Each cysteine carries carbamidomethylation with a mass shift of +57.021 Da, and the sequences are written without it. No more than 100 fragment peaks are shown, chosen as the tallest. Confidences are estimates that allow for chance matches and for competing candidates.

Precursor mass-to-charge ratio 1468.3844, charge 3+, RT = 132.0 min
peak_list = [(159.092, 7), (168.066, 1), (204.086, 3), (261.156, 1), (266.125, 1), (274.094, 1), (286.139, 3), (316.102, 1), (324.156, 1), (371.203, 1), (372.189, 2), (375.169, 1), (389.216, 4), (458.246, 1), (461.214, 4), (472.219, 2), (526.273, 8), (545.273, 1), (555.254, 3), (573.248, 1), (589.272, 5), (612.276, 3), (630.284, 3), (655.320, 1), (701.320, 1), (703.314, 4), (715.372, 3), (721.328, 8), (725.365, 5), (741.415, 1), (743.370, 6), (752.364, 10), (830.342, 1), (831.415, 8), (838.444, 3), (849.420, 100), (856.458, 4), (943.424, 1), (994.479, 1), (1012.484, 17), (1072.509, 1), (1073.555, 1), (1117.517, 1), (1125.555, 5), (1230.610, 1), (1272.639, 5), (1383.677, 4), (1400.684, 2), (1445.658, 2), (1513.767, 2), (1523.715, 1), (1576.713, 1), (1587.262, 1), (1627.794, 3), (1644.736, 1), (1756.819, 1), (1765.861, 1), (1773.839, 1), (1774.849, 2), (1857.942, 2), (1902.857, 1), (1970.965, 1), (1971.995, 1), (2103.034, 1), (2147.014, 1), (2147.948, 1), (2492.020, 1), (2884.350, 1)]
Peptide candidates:
1) DGIWTGLITCLKPCTVDEQLMNTQNIQFLYPPEHQNK isolated at M+1 - 0.85
2) none of these - 0.15
Explained intensity: 83%; Bonds covered: 20 of 36; Source protein: Complement factor H (cfhl5, A0ABM3CBB4); Stretches of unproven order: D1-I3, T5-G6, T9-C10, K12-M21, N22-Q24, N36-K37
Marked peaks:
849.420  y7
1012.484  y8
752.364  y6
831.415  y7-18
526.273  y4
159.092  immonium W
743.370  b7
725.365  b7-18
1125.555  y9
1272.639  y10
589.272  internal-PPEHQ
389.216  y3
461.214  internal-PPEH
1383.677  y11-17
856.458  b8
703.314  internal-PPEHQN
286.139  b3
838.444  b8-18
555.254  b5-18
715.372  a7
612.276  b6-18
1627.794  y13
630.284  b6
472.219  b4
372.189  y3-17
1513.767  y12
1400.684  y11
375.169  internal-ITC
994.479  y8-18
371.203  y3-18
1970.965  y16
261.156  y2
324.156  internal-PPE
1230.610  b11
1773.839  y29^2
655.320  y5
1117.517  b10
266.125  internal-HQ

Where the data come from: The sample was obtained from Salmo salar. Recorded for this sample: material: blood plasma. Protease used: trypsin. Which instrument? Q Exactive.